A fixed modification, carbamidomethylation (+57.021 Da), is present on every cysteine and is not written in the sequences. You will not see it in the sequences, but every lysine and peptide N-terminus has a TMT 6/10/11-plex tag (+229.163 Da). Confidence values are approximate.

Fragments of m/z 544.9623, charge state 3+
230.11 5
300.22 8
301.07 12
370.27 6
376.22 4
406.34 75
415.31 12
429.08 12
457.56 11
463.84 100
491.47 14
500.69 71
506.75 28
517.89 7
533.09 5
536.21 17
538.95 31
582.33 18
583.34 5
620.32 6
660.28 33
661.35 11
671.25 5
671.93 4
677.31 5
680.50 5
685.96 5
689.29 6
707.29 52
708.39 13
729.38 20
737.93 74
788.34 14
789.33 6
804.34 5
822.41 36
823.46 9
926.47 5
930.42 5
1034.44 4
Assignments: 300.22 [b3^2], 406.34 [b5^2], 457.56 [b8^3 or a2], 463.84 [b6^2], 500.69 [b9^3], 517.89 [y7^2], 538.95 [parent-H2O^3], 582.33 [b3-NH3], 583.34 [b3-NH3 13C], 620.32 [y3], 685.96 [b8^2], 689.29 [y4-H2O], 707.29 [y4], 708.39 [y4 13C], 804.34 [y5-H2O], 822.41 [y5], 823.46 [y5 13C], 926.47 [b6], 1034.44 [y7]
Likeliest peptide: RVNPDDSKED
ID confidence: near certain
Modifications: only the fixed ones
Molecular formula: C62[13C]8H115N17[15N]2O25
Theoretical neutral mass: 1631.8521 Da
Precursor error: +8.0 ppm
Backbone bonds with an ion: 6 of 9
From protein: Ribosome-binding factor A (rbfA, P0A7G4)
Neutral mass: 1631.865 Da
Order taken from the database: R1-N3, P4-D5

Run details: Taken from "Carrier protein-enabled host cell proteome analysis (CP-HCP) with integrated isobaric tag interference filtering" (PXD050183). Taxon: Escherichia coli. Conditions of this sample: strain: DH5-alpha; material: cell lysate digest; medium: LB broth. Protease used: trypsin. These are CID spectra acquired on Orbitrap Fusion. Low-resolution MS/MS; allow 0.5 m/z on fragment masses.